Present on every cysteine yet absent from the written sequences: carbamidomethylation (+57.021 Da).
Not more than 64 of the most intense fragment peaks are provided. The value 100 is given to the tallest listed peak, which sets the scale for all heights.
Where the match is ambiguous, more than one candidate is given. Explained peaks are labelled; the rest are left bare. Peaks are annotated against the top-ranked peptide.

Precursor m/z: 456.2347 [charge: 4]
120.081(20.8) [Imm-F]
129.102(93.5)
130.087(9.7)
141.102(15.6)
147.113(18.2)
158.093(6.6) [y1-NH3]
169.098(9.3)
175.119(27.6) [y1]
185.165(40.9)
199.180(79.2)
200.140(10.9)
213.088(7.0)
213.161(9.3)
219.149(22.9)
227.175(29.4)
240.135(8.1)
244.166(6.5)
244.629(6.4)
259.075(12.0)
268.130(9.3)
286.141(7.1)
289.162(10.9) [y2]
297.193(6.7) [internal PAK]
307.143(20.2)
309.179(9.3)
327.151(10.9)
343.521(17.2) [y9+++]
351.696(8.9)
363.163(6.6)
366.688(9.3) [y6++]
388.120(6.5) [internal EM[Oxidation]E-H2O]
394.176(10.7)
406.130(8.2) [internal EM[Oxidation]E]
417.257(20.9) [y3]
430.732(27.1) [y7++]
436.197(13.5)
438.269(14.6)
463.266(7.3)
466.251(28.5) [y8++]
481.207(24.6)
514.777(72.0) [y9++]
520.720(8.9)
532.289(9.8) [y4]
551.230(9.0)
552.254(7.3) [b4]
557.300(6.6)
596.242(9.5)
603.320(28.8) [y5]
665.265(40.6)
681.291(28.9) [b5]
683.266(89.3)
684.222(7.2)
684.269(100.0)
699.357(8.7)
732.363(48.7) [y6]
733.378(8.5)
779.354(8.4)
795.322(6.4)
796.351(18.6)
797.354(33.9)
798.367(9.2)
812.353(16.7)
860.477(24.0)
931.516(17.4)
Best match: FKEM[Oxidation]ELPAKEADKNR
Chance of being right: 99%
Formula: C78H128N22O26S; Theoretical neutral mass: 1820.9091 Da; Explained intensity: 29%; Bonds covered: 11 of 14; From protein: Plectin (PLEC, Q15149); Observed mass: 1820.910 Da

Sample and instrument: The sample derives from Homo sapiens. Recorded for this sample: clinical group: histologically normal; time: fetal; material: gut; extract: basic reversed-phase peptide fractionation; method: basic reversed-phase fractionation, LTQ Orbitrap Elite; fraction: 01. The digestion used trypsin. Which fragmentation method? HCD.